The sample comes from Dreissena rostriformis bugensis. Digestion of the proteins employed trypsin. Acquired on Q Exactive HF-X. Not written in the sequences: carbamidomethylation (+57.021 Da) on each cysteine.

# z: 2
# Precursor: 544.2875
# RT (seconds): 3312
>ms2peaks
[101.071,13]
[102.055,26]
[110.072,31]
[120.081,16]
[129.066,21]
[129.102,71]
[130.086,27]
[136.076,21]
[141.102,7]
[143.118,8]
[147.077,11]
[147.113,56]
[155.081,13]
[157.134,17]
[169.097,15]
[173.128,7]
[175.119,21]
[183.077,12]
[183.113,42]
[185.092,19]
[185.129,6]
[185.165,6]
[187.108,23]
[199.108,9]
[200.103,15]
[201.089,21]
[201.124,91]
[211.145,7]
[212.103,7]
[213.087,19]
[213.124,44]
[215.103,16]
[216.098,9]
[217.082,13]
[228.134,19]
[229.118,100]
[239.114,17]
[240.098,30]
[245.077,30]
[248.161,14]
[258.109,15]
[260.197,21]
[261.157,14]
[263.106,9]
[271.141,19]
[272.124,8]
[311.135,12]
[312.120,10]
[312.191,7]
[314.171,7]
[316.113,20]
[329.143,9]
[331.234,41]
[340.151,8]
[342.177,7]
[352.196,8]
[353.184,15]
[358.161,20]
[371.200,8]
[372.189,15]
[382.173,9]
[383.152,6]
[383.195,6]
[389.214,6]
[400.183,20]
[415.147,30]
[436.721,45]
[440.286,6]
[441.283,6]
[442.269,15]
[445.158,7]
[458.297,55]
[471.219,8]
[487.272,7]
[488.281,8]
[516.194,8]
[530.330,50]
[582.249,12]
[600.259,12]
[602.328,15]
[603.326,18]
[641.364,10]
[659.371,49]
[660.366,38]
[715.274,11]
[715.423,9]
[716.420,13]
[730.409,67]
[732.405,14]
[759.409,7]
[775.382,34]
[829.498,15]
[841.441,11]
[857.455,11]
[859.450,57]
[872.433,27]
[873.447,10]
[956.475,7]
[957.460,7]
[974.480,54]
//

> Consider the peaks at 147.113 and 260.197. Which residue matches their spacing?
Gap 113.084: leucine or isoleucine (L/I), residue mass 113.084.

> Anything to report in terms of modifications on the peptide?
No, none.

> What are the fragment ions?
mz,ion
147.11,y1+
260.20,y2+
331.23,y3+
530.33,y5+
659.37,y6+
730.41,y7+
859.45,y8+
974.48,y9+
229.12,b2+
358.16,b3+
129.10,y1-H2O+
130.09,y1-NH3+
441.28,y4-H2O+
442.27,y4-NH3+
641.36,y6-H2O+
841.44,y8-H2O+
956.48,y9-H2O+
957.46,y9-NH3+
340.15,b3-H2O+
201.12,a2+
271.14,internal-AQA
272.12,internal-AEA
311.14,internal-EAQ-H2O
316.11,internal-DEA
329.14,internal-EAQ
400.18,internal-AEAQ
445.16,internal-DEAE
101.07,immonium Q
102.06,immonium E

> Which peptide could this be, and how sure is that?
1) LDEAEAQALK - 99%

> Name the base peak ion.
The ion observed at m/z 229.118 is b2+. It represents the first 2 residues (LD), charge 1+.

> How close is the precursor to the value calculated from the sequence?
m/z (calc) = 544.2851; error = +4.4 ppm.

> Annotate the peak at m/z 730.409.
That's y7+ at m/z 730.409, in other words the last 7 residues (AEAQALK), charge 1+.

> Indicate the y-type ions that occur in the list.
y1, y2, y3, y5, y6, y7, y8 and y9.